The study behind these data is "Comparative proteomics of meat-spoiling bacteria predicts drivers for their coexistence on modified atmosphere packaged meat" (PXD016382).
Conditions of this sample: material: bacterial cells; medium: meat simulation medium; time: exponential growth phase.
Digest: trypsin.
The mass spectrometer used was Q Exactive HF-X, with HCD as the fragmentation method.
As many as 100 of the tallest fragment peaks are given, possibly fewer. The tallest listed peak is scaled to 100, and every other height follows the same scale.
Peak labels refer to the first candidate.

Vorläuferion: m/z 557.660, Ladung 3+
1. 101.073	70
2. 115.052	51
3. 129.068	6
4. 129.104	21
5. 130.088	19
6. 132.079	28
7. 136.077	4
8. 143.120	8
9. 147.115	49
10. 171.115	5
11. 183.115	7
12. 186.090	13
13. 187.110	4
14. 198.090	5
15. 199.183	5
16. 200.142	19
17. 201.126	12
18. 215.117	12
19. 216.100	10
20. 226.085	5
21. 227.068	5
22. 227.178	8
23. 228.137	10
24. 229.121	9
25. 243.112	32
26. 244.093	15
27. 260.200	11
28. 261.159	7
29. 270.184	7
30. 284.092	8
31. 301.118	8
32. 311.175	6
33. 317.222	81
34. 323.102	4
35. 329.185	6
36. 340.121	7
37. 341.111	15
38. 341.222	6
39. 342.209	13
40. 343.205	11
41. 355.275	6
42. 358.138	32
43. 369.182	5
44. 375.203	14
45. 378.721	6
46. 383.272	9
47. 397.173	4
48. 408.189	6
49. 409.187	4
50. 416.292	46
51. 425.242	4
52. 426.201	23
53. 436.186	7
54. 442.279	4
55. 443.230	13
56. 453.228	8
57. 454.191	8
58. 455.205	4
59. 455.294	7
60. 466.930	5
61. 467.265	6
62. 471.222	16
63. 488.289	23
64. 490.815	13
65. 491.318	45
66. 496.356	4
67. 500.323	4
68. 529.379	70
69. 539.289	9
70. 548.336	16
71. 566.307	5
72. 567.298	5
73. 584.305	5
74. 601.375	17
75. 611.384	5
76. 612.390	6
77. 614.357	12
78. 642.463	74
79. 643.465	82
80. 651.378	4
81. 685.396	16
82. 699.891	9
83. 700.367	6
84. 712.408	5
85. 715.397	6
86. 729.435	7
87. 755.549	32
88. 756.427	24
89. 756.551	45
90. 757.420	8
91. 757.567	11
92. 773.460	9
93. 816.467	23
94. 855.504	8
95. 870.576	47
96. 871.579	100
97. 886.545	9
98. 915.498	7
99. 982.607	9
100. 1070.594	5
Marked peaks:
imm Q	101.073
y1	147.115
b8	756.427
y7	816.467
y4	488.289
y1-H2O	129.104
y1-NH3	130.088
b2	200.142
y5	601.375
b7	685.396
y3	375.203
b6	614.357
b7^2	343.205
b9	855.504
y2	261.159
b2-NH3	183.115
y6	729.435
b8^2	378.721
y6-NH3	712.408
b11	1070.594
Best candidate: KADVSIAAVSQILNNK - near certain, 99%
PTMs: none
Molecular formula: C72H127N21O24
Matched intensity: 22%
Cleavages seen: 11 of 15
Order not fixed by the main ion series: K1-A2, D3-I6
Probably mixed in: GGQDLILVGIK (2+, m/z 556.84): b2 115.052, b3 243.112, y2 260.200, y3 317.222, b4 358.138, y4 416.292, b5 471.222, y5 529.379, y6 642.463, y7 755.549, y8 870.576